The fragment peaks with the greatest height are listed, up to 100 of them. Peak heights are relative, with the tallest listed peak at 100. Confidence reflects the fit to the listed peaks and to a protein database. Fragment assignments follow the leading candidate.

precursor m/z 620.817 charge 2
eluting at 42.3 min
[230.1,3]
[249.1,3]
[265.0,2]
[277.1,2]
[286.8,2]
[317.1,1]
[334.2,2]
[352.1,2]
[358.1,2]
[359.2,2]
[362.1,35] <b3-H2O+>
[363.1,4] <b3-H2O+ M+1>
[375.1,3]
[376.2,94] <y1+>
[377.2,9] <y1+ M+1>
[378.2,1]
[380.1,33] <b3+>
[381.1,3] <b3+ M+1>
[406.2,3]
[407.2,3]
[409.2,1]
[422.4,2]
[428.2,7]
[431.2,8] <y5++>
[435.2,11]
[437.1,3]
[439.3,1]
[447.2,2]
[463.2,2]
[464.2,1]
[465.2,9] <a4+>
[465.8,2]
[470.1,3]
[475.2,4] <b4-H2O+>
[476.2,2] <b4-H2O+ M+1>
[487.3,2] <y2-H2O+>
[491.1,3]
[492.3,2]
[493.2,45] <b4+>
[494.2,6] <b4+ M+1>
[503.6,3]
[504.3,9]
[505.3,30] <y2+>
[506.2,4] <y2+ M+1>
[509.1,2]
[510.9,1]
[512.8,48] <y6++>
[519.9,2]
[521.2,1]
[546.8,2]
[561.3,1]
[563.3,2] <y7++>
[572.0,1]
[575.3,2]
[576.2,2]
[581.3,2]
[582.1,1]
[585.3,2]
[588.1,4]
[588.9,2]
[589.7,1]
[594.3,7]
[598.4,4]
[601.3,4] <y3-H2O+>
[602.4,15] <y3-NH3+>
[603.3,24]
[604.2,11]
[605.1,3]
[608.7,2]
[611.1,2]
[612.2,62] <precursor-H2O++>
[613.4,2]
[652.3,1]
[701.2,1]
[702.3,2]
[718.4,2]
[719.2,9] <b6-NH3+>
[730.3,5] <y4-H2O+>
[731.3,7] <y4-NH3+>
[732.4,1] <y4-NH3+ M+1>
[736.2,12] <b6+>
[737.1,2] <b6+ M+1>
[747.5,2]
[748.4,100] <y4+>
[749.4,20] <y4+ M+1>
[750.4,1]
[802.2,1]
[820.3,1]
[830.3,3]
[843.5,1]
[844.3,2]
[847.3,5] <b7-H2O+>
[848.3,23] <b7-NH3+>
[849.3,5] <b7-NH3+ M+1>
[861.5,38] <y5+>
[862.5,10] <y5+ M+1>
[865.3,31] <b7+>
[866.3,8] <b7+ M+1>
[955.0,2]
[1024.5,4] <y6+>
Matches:
1) DTYIENEK[TMT6plex] (prob. 0.99)
Modified residues: a TMT 6/10/11-plex tag on K8
Share of listed intensity explained: 79%
Backbone bonds with an ion: 6 of 7
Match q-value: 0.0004
Protein: Dolichyl-diphosphooligosaccharide--protein glycosyltransferase subunit 1 (RPN1, P04843)
Residues: 580-587
Taxon: Homo sapiens
Measured neutral mass: 1239.619 Da
Order taken from the database: E5-N6

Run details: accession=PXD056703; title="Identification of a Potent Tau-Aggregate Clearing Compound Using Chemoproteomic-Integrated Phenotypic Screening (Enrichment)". The origin of the sample is Homo sapiens. The sample: strain: SH-SY5Y; material: cell lysate; extract: streptavidin enrichment of probe-labelled proteins. The enzyme used for digestion was trypsin. The spectra come from Orbitrap Fusion Lumos, and fragmentation was by CID. Fragment m/z values are accurate only to about 0.5.